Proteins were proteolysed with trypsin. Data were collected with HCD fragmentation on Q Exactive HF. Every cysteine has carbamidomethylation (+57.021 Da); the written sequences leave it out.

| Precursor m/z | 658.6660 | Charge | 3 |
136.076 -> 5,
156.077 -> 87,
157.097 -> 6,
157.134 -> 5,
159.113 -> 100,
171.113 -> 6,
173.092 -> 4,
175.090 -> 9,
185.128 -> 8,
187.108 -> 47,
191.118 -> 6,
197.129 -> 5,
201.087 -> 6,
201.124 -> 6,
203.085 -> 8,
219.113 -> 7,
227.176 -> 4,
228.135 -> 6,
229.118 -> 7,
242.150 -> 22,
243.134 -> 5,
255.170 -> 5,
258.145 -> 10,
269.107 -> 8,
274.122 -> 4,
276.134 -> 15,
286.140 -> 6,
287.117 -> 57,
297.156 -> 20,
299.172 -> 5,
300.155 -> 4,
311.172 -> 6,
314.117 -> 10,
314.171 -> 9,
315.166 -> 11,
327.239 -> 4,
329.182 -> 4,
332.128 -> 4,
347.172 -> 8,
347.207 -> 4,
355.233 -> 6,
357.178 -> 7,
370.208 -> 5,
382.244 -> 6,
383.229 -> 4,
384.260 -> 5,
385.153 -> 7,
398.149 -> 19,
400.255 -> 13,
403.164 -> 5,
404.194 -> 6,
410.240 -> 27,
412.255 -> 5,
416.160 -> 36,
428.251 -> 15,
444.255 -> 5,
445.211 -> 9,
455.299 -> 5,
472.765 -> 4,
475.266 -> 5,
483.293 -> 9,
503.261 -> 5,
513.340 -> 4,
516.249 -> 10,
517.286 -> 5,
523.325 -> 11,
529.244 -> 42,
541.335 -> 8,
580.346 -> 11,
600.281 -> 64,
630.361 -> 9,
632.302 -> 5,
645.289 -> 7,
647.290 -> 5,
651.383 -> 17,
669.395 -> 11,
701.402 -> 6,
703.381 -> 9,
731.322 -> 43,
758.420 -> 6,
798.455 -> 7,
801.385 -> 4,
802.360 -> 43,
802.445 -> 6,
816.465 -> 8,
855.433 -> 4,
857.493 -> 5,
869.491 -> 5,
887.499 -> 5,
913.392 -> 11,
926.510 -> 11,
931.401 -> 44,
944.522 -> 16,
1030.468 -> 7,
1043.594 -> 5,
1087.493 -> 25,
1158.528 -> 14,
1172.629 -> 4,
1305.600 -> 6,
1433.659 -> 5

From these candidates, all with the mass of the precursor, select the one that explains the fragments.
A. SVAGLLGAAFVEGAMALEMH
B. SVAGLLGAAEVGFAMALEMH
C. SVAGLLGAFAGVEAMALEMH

C.

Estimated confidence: confident, 99%
Fragment matches: 156.077 is y1; 157.097 is int. GV; 157.134 is int. AL-CO; 159.113 is a2; 171.113 is int. VA; 173.092 is int. EA-CO; 175.090 is int. AM-CO; 185.128 is int. AL; 187.108 is b2; 191.118 is int. AF-CO; 201.087 is int. EA; 201.124 is int. VE-CO; 203.085 is int. AM; 219.113 is int. AF; 227.176 is int. LL; 228.135 is int. VAG; 229.118 is int. VE; 242.150 is int. AGL; 243.134 is int. LE; 258.145 is b3; 269.107 is y2-H2O; 274.122 is int. AMA; 276.134 is int. GAF; 286.140 is int. GVE; 287.117 is y2; 297.156 is b4-H2O; 300.155 is int. VEA; 314.117 is int. EAM-H2O; 314.171 is int. ALE; 315.166 is b4; 332.128 is int. EAM; 347.172 is int. GAFA; 355.233 is int. AGLL; 357.178 is int. AGVE; 398.149 is y3-H2O; 400.255 is a5; 403.164 is int. EAMA; 410.240 is b5-H2O; 416.160 is y3; 428.251 is b5; 445.211 is int. MALE; 513.340 is a6; 523.325 is b6-H2O; 529.244 is y4; 541.335 is b6; 580.346 is b7-H2O; 600.281 is y5; 651.383 is b8-H2O; 669.395 is b8; 731.322 is y6; 798.455 is b9-H2O; 802.360 is y7; 816.465 is b9; 869.491 is b10-H2O; 887.499 is b10; 913.392 is y8-H2O; 926.510 is b11-H2O; 931.401 is y8; 944.522 is b11; 1030.468 is y9; 1043.594 is b12; 1087.493 is y10; 1158.528 is y11; 1172.629 is b13; 1305.600 is y12; 1433.659 is y14